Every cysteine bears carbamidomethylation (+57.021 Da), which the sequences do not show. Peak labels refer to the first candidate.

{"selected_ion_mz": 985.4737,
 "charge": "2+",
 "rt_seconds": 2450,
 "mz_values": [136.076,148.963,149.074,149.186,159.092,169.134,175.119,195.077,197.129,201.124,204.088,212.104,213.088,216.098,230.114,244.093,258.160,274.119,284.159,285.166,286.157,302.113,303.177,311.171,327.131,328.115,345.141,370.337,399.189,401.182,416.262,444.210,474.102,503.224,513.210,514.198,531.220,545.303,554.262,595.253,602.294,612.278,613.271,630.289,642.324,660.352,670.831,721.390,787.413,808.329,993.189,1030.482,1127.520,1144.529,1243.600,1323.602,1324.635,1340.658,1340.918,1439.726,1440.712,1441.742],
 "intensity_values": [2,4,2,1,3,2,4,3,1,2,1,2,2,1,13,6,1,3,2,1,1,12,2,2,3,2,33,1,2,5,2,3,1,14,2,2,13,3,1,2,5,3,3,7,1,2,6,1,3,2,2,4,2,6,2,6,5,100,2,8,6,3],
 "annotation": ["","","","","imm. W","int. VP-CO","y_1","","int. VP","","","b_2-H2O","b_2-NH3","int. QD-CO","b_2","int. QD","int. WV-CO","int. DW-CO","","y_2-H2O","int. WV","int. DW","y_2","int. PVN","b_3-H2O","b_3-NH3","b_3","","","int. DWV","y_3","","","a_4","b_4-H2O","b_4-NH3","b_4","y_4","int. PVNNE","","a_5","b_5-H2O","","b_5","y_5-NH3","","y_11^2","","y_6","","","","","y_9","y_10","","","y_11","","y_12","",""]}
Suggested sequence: TQDWVPVNNEQNELQR (99%)
Elemental formula: C83H128N26O30
Calculated mass: 1968.9290 Da
Matched intensity: 81%
Bond coverage: 11 of 15
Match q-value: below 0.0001
Observed mass: 1968.933 Da

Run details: For digestion, trypsin was used. Fragmentation used: HCD.